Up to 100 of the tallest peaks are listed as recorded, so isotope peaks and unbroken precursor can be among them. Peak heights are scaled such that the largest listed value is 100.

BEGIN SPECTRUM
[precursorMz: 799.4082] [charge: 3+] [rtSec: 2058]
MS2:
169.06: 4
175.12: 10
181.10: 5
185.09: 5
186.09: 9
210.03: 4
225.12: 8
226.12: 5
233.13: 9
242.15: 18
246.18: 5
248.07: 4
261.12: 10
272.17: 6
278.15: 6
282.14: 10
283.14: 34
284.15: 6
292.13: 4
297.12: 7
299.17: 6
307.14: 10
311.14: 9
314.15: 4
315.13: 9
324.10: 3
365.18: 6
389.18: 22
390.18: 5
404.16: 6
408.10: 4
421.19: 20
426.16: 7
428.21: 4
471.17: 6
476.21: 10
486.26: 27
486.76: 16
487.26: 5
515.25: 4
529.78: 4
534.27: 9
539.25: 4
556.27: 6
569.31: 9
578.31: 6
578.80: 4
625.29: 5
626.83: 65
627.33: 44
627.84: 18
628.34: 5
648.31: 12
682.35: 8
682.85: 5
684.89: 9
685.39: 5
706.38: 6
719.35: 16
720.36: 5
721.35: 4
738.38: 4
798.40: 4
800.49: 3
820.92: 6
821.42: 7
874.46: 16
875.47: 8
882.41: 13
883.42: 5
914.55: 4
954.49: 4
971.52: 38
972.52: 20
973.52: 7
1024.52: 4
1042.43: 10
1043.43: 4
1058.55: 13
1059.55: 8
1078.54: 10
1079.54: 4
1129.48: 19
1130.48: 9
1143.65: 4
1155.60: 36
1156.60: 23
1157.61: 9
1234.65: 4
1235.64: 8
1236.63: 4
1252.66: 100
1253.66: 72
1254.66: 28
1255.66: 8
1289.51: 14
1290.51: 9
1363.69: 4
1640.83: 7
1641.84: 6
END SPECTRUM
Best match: IQGQELSPYQPPSPPAHSGLHR
Certainty: 99%
Close rivals: none
PTMs: none | Molecular formula: C106H162N32O32 | Calculated mass: 2395.2033 Da | Backbone bonds with an ion: 12 of 21 | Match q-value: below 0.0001 | Neutral mass: 2395.203 Da | Stretches of unproven order: I1-Q2, Q4-E5, L6-S7, P8-Q10, P15-A16, S18-H21
Fragment assignments: y1 = 175.12; internal SP = 185.09; internal QG = 186.09; b2-NH3 = 225.12; internal QP = 226.12; internal PY-CO = 233.13; b2 = 242.15; internal PY = 261.12; b3-NH3 = 282.14; internal YQ = 292.13; internal GQE-H2O = 297.12; b3 = 299.17; internal QGQ = 314.15; internal GQE = 315.13; internal PYQ = 389.18; internal PYQ isotope = 390.18; internal GQEL = 428.21; internal SPYQ = 476.21; y9++ = 486.26; y9++ isotope = 486.76; y9++ 2nd isotope = 487.26; y10++ = 529.78; b5-NH3 = 539.25; b5 = 556.27; y5 = 569.31; y11++ = 578.31; y11++ isotope = 578.80; y12++ = 626.83; y12++ isotope = 627.33; y12++ 2nd isotope = 627.84; y12++ 3rd isotope = 628.34; y13-NH3++ = 682.35; y13-NH3++ isotope = 682.85; y6 = 706.38; b7-H2O = 738.38; y15++ = 820.92; y15++ isotope = 821.42; y8 = 874.46; y8 isotope = 875.47; y9-NH3 = 954.49; y9 = 971.52; y9 isotope = 972.52; y9 2nd isotope = 973.52; y10 = 1058.55; y10 isotope = 1059.55; y11 = 1155.60; y11 isotope = 1156.60; y11 2nd isotope = 1157.61; y12-H2O = 1234.65; y12-NH3 = 1235.64; y12-NH3 isotope = 1236.63; y12 = 1252.66; y12 isotope = 1253.66; y12 2nd isotope = 1254.66; y12 3rd isotope = 1255.66; y13-NH3 = 1363.69; y15 = 1640.83; y15 isotope = 1641.84

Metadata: Sample source (organism): Ovis aries. Recorded for this sample: strain: hair sheep. The digest was prepared with trypsin. Instrument: Q Exactive Plus.